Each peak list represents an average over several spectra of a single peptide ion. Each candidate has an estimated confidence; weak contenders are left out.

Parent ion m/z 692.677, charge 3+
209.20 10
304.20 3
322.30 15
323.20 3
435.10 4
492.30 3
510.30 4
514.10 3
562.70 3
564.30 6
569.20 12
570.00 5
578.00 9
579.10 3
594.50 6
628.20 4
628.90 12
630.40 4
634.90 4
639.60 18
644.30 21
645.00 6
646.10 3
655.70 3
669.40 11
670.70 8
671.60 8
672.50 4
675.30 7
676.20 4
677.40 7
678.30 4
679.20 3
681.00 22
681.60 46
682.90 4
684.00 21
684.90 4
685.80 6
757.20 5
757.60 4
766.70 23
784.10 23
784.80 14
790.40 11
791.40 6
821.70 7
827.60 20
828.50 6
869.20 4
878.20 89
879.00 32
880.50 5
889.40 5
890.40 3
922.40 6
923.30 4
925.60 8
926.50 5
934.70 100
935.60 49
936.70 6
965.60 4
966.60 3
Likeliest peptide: AHITSPEADQHVLLEC[Carbamidomethyl]QK
Estimated confidence: 0.99
Mods: carbamidomethylation on C16
Calculated mass: 2075.0106 Da
Matched intensity: 52%
Cleavages seen: 13 of 17
Peaks accounted for: 209.20 -> b2, 322.30 -> b3, 492.30 -> b5-H2O, 510.30 -> b5, 564.30 -> y4, 578.00 -> y9^2, 594.50 -> b11^2, 644.30 -> b17^3 or b12^2, 669.40 -> y17^3, 670.70 -> y11^2, 677.40 -> y5, 678.30 -> y5 M+1, 757.20 -> b14^2, 784.10 -> y13^2, 790.40 -> y6, 791.40 -> y6 M+1, 821.70 -> b15^2, 827.60 -> y14^2, 878.20 -> y15^2, 889.40 -> y7, 890.40 -> y7 M+1, 922.40 -> b9, 923.30 -> b9 M+1, 925.60 -> y16-H2O^2, 934.70 -> y16^2, 965.60 -> b17^2

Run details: Biological source: Rattus norvegicus. Fragmentation type: CID. Fragment m/z values are accurate only to about 0.5.